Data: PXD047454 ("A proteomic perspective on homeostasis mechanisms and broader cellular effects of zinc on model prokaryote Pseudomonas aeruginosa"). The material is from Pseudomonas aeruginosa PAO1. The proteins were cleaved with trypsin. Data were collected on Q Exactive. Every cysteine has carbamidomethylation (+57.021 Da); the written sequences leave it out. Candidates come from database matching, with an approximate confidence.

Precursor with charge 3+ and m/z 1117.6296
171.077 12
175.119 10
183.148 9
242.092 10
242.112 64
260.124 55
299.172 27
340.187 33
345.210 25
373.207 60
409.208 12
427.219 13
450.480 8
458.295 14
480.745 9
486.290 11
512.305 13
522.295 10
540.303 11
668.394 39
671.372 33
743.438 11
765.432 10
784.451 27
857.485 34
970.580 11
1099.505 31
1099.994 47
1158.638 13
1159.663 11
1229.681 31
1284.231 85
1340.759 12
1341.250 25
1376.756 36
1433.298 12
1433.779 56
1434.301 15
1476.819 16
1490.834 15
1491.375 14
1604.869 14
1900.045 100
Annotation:
- y18, 1900.05
- y24^2, 1284.23
- b3-H2O, 242.11
- b4, 373.21
- b3, 260.12
- internal-PLESLK, 668.39
- y13, 1376.76
- y8, 857.49
- b7, 671.37
- internal-PLE, 340.19
- y12, 1229.68
- b8, 784.45
- internal-LGQ, 299.17
- a4, 345.21
- y25^2 iso1, 1341.25
- a5, 458.30
- y11, 1158.64
- internal-PLES, 427.22
- y25^2, 1340.76
- y27^2, 1433.30
- b2-H2O, 171.08
- y7, 743.44
- internal-PLESL, 540.30
- b5, 486.29
- y9, 970.58
- y1, 175.12
Proposed peptide: STAILGQIPLESLKPAQQVFASTLNAELALAR, probability 90%
PTMs: none
Chemical formula: C150H252N40O46
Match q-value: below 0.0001
Protein: Penicillin-binding protein activator (PA4423, Q9HVZ2)
Taxon: Pseudomonas aeruginosa
Stretches of unproven order: S1-A3, G6-Q7, P9-K14, P15-V19, S22-T23, A26-A31